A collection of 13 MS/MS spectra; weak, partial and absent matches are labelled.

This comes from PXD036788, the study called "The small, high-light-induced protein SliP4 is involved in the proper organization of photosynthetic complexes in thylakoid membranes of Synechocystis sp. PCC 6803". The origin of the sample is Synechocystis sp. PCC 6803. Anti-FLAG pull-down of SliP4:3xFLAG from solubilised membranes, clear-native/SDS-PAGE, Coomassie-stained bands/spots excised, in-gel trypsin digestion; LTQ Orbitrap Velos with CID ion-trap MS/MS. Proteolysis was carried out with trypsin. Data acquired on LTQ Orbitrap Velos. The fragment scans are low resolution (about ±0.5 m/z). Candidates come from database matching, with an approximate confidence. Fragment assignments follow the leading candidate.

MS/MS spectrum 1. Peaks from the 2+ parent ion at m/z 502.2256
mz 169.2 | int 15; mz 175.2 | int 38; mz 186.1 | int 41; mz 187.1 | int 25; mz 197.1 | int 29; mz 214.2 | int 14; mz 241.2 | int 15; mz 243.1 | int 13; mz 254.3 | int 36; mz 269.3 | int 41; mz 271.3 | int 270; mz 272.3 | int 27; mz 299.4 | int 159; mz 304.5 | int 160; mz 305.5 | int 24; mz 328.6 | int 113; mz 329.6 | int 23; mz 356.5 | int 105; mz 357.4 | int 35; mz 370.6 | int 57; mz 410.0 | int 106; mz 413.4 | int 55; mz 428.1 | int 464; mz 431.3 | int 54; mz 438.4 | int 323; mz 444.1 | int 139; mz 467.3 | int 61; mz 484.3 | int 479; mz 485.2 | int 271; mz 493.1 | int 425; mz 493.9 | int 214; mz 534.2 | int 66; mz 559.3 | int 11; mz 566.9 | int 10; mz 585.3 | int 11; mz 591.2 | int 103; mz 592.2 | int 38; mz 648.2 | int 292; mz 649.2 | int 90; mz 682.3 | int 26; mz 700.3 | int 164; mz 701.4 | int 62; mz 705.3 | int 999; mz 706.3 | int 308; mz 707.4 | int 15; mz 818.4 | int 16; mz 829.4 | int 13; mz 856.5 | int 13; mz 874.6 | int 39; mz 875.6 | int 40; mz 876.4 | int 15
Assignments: y1 (175.2), y4 (534.2), y5 (591.2), y6 (648.2), y7 (705.3), y8 2+ (410.0), y9 2+ (438.4), b3 (186.1), b4 (299.4), b9 (700.3), b9-H2O (682.3), a4 (271.3), precursor-H2O 2+ (493.1), y5 isotope (592.2), y6 isotope (649.2), b9 isotope (701.4), y7 isotope (706.3)
Sequence: GAGIGGGN(+0.98)DER - uncertain; GAGLGGGN(+0.98)DER - uncertain

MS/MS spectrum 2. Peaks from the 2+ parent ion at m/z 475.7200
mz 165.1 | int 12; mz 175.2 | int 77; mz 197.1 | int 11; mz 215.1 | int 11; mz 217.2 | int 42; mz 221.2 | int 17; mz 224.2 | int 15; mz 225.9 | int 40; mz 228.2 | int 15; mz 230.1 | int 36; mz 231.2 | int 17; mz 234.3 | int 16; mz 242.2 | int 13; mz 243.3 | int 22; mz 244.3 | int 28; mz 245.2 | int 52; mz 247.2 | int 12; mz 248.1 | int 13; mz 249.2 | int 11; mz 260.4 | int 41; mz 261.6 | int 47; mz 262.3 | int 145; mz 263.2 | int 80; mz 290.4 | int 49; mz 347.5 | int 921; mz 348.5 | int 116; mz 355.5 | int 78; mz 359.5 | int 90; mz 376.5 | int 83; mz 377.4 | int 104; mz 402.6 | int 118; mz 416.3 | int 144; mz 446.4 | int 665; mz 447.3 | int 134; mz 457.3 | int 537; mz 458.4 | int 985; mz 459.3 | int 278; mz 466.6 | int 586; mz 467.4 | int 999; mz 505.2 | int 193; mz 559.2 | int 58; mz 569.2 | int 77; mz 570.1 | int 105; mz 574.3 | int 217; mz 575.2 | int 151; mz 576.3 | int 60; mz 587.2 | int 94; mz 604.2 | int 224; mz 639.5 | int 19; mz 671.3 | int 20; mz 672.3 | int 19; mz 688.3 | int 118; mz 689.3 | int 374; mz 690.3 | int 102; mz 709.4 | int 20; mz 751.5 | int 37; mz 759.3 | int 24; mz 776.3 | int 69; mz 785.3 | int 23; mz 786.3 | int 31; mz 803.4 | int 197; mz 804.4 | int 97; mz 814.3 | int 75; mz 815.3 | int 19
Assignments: y1 (175.2), y4 (446.4), y5 (574.3), y6 (689.3), y7 (803.4), y7 2+ (402.6), b2 (262.3), b4 (505.2), b5 (604.2), b7 (776.3), y6-H2O (671.3), y7-H2O (785.3), y7-NH3 (786.3), b2-NH3 (245.2), b5-NH3 (587.2), b7-NH3 (759.3), precursor-H2O 2+ (466.6), y4 isotope (447.3), y6 isotope (690.3), y7 isotope (804.4)
Sequence: FNN(+0.98)QVGDR - uncertain; FNNQ(+0.98)VGDR - uncertain

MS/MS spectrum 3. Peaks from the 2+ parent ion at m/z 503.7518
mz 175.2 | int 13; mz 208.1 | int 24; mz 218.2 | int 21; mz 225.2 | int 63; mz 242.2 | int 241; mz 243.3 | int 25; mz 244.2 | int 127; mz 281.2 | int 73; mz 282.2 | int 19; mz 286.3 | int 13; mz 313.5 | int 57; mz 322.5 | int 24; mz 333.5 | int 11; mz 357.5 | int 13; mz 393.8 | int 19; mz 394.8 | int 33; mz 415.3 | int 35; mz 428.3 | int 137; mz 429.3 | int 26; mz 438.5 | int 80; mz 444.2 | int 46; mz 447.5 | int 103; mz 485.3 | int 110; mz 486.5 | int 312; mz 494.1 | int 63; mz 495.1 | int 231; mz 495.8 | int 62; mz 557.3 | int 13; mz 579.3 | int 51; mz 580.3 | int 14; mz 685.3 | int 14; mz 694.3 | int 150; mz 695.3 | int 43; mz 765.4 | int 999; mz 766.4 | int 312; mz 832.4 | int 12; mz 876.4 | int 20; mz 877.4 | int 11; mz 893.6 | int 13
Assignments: y1 (175.2), y4 (579.3), y5 (694.3), y6 (765.4), y7 2+ (447.5), b2 (242.2), b4 (428.3), b5 (557.3), b7 (832.4), y4-H2O 2+ (281.2), y7-NH3 (876.4), y7-H2O 2+ (438.5), b2-NH3 (225.2), precursor-H2O 2+ (495.1), b4 isotope (429.3), y4 isotope (580.3), y5 isotope (695.3), y6 isotope (766.4), y7-NH3 isotope (877.4)
Sequence: LQADEQFR - secure
Chemical formula: C43H67N13O15 | Explained intensity: 71% | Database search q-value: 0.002

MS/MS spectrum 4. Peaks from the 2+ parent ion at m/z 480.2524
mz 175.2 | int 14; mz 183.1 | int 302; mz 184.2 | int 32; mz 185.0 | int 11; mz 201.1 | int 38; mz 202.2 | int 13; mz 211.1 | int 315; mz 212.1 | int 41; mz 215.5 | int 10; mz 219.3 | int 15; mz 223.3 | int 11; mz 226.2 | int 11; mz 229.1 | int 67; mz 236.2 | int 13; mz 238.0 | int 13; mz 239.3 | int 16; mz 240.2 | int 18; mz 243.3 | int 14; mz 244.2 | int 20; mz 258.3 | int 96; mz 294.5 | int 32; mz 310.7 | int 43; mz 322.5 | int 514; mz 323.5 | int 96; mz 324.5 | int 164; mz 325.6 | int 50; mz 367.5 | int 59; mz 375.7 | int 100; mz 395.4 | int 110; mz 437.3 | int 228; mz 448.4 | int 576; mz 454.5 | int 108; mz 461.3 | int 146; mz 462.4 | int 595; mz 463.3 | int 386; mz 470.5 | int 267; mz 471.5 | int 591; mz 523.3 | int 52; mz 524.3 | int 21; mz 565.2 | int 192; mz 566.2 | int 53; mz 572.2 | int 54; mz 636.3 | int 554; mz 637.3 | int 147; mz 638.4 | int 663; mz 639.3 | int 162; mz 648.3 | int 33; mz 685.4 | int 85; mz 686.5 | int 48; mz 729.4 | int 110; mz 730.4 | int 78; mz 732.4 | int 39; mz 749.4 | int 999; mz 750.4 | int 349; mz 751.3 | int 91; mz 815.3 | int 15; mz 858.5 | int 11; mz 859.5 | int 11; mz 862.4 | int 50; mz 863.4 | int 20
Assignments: y3 (437.3), y4 (565.2), y5 (636.3), y6 (749.4), y6 2+ (375.7), y7 (862.4), b2 (211.1), b3 (324.5), b4 (395.4), b5 (523.3), b6 (638.4), y6-NH3 (732.4), a2 (183.1), precursor-H2O 2+ (471.5), b5 isotope (524.3), y4 isotope (566.2), y5 isotope (637.3), b6 isotope (639.3), y6 isotope (750.4), y7 isotope (863.4)
Sequence: PILAQDM(+15.99)R - secure
Chemical formula: C40H70N12O13S | Explained intensity: 57% | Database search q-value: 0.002

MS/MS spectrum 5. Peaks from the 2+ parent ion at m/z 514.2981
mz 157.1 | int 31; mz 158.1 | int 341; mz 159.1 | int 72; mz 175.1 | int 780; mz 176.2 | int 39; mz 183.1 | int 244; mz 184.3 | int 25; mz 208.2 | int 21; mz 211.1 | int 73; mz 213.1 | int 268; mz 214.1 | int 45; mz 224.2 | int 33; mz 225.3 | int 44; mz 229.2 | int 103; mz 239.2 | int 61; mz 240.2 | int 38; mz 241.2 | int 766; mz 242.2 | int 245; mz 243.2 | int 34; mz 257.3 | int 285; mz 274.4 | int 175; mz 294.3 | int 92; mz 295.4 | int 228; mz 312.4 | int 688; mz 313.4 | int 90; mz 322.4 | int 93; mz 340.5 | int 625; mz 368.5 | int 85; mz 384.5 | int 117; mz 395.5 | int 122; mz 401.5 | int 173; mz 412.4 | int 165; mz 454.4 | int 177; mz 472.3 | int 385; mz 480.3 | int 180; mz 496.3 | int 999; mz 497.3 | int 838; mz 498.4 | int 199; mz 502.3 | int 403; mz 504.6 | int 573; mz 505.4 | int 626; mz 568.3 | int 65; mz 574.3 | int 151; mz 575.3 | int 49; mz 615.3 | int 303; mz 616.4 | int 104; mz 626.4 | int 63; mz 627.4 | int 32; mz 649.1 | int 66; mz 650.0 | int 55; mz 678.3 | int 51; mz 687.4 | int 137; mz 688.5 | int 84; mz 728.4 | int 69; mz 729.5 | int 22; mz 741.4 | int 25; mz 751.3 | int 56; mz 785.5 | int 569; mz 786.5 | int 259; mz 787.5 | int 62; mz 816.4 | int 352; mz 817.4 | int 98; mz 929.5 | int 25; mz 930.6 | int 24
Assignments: y1 (175.1), y4 (502.3), y5 (615.3), y6 (728.4), y7 (785.5), b2 (242.2), b6 (626.4), y1-H2O (157.1), y1-NH3 (158.1), b2-H2O (224.2), b2-NH3 (225.3), precursor-H2O 2+ (504.6), y5 isotope (616.4), b6 isotope (627.4), y6 isotope (729.5), y7 isotope (786.5)
Sequence: LQGLLTPER isolated at M+1 - probable
Chemical formula: C45H79N13O14 | Explained intensity: 29%

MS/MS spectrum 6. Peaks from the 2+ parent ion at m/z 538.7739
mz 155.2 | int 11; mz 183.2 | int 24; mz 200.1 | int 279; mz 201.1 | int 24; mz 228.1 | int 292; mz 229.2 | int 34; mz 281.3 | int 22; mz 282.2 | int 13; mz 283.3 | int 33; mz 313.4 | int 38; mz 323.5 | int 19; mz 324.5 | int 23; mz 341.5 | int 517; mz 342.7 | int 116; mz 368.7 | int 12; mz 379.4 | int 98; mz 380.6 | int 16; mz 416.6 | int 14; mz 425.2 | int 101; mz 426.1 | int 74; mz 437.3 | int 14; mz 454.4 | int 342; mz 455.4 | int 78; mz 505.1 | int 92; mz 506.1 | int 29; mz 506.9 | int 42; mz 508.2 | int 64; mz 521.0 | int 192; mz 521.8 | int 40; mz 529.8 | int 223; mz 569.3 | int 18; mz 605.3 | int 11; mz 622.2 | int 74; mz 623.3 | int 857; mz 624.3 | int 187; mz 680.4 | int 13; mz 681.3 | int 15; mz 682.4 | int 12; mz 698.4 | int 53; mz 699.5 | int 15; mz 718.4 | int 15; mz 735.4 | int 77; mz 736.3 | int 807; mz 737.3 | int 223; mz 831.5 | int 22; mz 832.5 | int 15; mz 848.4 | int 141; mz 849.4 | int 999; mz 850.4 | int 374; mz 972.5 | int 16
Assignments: y4 (508.2), y5 (623.3), y6 (736.3), y7 (849.4), y7 2+ (425.2), b2 (228.1), b4 (454.4), b5 (569.3), b6 (698.4), y7-H2O (831.5), b6-H2O (680.4), a2 (200.1), precursor-H2O 2+ (529.8), b4 isotope (455.4), y5 isotope (624.3), b6 isotope (699.5), y6 isotope (737.3), y7-H2O isotope (832.5), y7 isotope (850.4)
Sequence: NILLN(+0.98)EGM(+15.99)R - secure
Chemical formula: C44H77N13O16S | Explained intensity: 73% | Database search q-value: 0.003

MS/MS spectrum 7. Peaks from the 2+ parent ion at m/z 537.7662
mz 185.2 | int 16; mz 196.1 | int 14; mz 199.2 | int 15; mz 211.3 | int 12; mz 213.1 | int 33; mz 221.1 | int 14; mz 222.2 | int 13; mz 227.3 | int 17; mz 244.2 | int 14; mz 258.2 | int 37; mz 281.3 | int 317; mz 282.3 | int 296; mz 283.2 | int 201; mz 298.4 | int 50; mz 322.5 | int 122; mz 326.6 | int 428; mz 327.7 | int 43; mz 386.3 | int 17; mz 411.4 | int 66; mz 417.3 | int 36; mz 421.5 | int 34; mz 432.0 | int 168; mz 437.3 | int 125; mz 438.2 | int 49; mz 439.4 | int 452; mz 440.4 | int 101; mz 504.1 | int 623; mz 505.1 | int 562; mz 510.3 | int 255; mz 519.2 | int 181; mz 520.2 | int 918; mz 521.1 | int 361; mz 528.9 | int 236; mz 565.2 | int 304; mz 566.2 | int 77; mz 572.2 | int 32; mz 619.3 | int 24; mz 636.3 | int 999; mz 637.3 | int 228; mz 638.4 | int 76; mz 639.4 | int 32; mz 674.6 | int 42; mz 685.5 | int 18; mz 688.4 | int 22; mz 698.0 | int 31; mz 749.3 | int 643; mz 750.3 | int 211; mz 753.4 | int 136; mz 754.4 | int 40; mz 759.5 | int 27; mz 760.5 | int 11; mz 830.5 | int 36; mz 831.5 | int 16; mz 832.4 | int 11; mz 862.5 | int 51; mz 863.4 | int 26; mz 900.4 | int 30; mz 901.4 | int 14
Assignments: y3 (437.3), y4 (565.2), y5 (636.3), y6 (749.3), y7 (862.5), y7 2+ (432.0), b2 (213.1), b4 (439.4), b5 (510.3), b6 (638.4), b7 (753.4), b8 (900.4), y5-NH3 (619.3), precursor-H2O 2+ (528.9), y3 isotope (438.2), b4 isotope (440.4), y4 isotope (566.2), y5 isotope (637.3), b6 isotope (639.4), y6 isotope (750.3), b7 isotope (754.4), y7 isotope (863.4), b8 isotope (901.4)
Sequence: DPILAQDM(+15.99)R - secure
Chemical formula: C44H75N13O16S | Explained intensity: 48% | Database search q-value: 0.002

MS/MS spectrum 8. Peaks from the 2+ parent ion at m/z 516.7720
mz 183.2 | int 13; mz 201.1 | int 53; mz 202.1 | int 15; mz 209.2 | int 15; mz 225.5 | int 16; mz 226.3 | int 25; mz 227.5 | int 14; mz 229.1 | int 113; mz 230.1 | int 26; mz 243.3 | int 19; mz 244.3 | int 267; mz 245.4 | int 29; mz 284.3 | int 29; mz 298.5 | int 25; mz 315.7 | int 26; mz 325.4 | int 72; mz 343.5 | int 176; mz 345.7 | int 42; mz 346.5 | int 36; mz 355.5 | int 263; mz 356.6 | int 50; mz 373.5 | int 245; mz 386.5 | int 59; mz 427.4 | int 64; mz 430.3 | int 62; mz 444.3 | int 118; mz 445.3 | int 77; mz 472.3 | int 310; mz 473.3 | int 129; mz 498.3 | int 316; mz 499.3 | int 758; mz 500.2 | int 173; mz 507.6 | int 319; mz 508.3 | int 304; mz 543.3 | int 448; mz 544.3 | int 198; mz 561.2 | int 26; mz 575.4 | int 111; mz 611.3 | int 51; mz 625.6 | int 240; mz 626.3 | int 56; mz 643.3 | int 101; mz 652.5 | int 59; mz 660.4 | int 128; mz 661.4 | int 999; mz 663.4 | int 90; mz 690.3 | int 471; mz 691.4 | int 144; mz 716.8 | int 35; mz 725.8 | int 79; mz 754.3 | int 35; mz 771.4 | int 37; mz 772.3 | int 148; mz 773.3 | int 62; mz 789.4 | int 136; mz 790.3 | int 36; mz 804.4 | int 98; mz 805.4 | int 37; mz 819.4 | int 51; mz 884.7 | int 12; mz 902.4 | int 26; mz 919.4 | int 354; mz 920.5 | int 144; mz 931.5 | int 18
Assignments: y2 (244.3), y4 (472.3), y5 (543.3), y6 (690.3), y6 2+ (345.7), y7 (804.4), y8 (919.4), b2 (229.1), b5 (561.2), b6 (660.4), b7 (789.4), y8-NH3 (902.4), b6-NH3 (643.3), b7-H2O (771.4), b7-NH3 (772.3), a2 (201.1), precursor-H2O 2+ (507.6), y4 isotope (473.3), y6 isotope (691.4), b7-NH3 isotope (773.3), b7 isotope (790.3), y7 isotope (805.4), y8 isotope (920.5)
Sequence: LN(+0.98)NFAVEPK - secure
Chemical formula: C47H73N11O15 | Explained intensity: 42% | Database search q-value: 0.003

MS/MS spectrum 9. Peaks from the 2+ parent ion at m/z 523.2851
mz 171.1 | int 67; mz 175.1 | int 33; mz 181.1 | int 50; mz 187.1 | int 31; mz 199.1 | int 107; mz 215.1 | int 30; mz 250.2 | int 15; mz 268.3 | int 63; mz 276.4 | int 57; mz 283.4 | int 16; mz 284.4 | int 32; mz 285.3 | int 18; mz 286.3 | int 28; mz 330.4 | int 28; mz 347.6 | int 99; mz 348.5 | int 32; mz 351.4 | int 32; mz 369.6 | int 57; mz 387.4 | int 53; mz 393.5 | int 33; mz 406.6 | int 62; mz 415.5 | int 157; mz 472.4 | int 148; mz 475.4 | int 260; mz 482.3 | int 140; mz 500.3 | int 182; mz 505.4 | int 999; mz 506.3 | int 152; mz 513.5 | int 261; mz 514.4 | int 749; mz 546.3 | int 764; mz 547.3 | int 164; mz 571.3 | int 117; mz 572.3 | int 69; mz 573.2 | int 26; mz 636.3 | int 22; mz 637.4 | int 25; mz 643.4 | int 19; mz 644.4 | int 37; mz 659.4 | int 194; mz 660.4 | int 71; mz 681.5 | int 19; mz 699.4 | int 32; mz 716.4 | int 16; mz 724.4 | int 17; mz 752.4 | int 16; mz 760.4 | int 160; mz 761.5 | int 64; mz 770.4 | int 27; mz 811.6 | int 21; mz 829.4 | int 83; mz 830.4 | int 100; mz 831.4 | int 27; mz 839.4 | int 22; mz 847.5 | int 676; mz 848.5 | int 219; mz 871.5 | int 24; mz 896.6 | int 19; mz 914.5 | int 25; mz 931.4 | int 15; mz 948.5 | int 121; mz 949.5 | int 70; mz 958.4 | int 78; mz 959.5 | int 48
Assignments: y1 (175.1), y4 (475.4), y5 (546.3), y6 (659.4), y7 (760.4), y8 (847.5), y9 (948.5), b2 (199.1), b5 (500.3), b6 (571.3), b7 (699.4), b8 (770.4), b9 (871.5), y8-H2O (829.4), y8-NH3 (830.4), b2-H2O (181.1), b3-H2O (268.3), b5-H2O (482.3), b8-H2O (752.4), a2 (171.1), precursor-H2O 2+ (514.4), y5 isotope (547.3), y6 isotope (660.4), y7 isotope (761.5), y8-NH3 isotope (831.4), y8 isotope (848.5), y9 isotope (949.5)
Sequence: PTSTLAQATR - secure
Chemical formula: C43H76N14O16 | Explained intensity: 62% | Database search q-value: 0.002

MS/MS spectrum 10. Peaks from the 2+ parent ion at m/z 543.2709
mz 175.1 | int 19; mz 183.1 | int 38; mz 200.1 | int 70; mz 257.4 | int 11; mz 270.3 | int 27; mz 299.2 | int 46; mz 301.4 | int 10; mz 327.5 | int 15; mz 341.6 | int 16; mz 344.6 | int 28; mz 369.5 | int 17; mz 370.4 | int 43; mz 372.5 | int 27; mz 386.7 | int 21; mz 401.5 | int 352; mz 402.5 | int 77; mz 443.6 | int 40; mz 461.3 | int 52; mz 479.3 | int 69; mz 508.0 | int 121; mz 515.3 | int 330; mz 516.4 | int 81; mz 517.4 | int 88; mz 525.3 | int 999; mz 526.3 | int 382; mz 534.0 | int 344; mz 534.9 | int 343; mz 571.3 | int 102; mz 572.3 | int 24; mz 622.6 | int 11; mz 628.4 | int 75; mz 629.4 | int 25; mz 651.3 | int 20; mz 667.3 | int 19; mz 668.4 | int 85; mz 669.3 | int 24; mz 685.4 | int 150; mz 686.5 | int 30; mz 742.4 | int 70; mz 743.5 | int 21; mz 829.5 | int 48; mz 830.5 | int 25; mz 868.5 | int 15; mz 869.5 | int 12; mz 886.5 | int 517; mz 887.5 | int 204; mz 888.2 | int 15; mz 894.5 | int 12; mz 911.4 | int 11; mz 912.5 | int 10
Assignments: y4 (515.3), y5 (628.4), y6 (742.4), y7 (829.5), y8 (886.5), y9 2+ (508.0), b2 (200.1), b6 (571.3), b7 (685.4), b9 (911.4), y8-H2O (868.5), b2-NH3 (183.1), b7-H2O (667.3), b7-NH3 (668.4), precursor-H2O 2+ (534.0), y4 isotope (516.4), b6 isotope (572.3), y5 isotope (629.4), b7-NH3 isotope (669.3), b7 isotope (686.5), y6 isotope (743.5), y7 isotope (830.5), y8 isotope (887.5)
Sequence: AQGSNINPER - secure
Chemical formula: C43H72N16O17 | Explained intensity: 47% | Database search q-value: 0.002

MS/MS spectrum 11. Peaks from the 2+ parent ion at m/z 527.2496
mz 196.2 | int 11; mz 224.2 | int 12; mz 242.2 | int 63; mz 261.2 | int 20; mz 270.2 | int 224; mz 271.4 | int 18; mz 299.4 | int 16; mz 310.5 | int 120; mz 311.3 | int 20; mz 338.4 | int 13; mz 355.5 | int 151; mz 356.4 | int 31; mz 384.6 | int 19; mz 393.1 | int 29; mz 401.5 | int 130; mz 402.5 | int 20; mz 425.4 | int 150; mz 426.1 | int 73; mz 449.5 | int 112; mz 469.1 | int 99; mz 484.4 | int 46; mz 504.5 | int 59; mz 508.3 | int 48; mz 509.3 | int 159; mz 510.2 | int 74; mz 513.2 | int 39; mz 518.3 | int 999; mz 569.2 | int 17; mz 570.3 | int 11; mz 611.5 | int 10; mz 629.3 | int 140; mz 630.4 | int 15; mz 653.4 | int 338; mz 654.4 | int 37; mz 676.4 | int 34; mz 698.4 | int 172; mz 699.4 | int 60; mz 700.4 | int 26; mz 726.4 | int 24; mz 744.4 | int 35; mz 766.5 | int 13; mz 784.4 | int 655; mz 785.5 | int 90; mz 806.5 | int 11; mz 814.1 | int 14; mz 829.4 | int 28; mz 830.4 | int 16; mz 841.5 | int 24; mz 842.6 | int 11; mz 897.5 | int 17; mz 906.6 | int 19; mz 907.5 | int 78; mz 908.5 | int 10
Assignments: y3 (425.4), y5 (653.4), y6 (784.4), y7 2+ (449.5), b2 (270.2), b3 (401.5), b5 (629.3), b6 (744.4), b7 (907.5), b4-NH3 (513.2), b6-H2O (726.4), a2 (242.2), precursor-H2O 2+ (518.3), b3 isotope (402.5), b5 isotope (630.4), y5 isotope (654.4), y6 isotope (785.5), b7 isotope (908.5)
Sequence: (+27.99)-QIMEVDYK - probable
Chemical formula: C46H72N10O16S | Explained intensity: 68% | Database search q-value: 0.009

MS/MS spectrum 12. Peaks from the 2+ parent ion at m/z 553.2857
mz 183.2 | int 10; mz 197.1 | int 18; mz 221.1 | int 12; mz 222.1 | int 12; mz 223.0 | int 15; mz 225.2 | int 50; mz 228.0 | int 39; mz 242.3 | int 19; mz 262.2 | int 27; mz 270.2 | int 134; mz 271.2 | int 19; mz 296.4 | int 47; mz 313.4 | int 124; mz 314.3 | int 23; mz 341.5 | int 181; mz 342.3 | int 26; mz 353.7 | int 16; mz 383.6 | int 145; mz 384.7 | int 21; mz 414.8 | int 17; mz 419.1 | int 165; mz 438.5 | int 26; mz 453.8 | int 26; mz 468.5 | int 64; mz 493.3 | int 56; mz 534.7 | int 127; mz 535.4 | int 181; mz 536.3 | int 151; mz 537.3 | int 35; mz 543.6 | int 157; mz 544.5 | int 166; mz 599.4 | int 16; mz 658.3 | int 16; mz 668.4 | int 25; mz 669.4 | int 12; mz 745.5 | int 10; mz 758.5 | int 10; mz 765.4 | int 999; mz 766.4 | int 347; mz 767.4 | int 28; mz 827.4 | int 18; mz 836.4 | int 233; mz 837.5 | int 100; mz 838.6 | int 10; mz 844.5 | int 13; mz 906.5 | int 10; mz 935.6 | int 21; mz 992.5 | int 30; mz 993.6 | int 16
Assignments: y2 (262.2), y5 (668.4), y6 (765.4), y6 2+ (383.6), y7 (836.4), y7 2+ (419.1), y8 (935.6), y8 2+ (468.5), y9 (992.5), b3 (270.2), b5 (438.5), b8 (844.5), a4 (313.4), precursor-H2O 2+ (544.5), y5 isotope (669.4), y6 isotope (766.4), y7 isotope (837.5), y9 isotope (993.6)
Sequence: LGVAPYNESR - secure
Chemical formula: C48H76N14O16 | Explained intensity: 66% | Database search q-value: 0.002

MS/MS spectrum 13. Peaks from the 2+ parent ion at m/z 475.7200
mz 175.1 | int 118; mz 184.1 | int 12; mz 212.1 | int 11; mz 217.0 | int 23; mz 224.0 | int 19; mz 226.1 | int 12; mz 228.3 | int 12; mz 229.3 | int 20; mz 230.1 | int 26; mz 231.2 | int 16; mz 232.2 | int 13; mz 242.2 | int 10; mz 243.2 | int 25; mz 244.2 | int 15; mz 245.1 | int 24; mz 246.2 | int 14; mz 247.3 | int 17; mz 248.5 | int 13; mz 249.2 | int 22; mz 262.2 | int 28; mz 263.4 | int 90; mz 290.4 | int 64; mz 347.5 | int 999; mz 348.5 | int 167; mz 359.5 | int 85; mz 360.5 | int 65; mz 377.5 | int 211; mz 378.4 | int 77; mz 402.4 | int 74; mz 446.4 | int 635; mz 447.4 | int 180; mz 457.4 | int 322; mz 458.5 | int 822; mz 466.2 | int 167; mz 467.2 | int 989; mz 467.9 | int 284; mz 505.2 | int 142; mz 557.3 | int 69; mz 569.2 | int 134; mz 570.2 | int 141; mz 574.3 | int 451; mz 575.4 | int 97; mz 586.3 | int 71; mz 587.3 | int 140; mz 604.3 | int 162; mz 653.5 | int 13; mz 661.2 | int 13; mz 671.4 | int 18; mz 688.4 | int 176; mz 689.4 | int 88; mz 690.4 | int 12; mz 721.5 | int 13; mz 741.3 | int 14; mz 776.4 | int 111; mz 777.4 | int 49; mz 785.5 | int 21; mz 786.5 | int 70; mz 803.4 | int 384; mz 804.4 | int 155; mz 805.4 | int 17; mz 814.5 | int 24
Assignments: y1 (175.1), y4 (446.4), y5 (574.3), y6 (688.4), y7 (803.4), y7 2+ (402.4), b4 (505.2), b5 (604.3), b7 (776.4), y5-NH3 (557.3), y7-H2O (785.5), y7-NH3 (786.5), b2-H2O (245.1), b5-H2O (586.3), b5-NH3 (587.3), precursor-H2O 2+ (467.2), y4 isotope (447.4), y5 isotope (575.4), y6 isotope (689.4), b7 isotope (777.4), y7 isotope (804.4)
Sequence: FN(+0.98)NQVGDR - favoured; FNN(+0.98)QVGDR - outside chance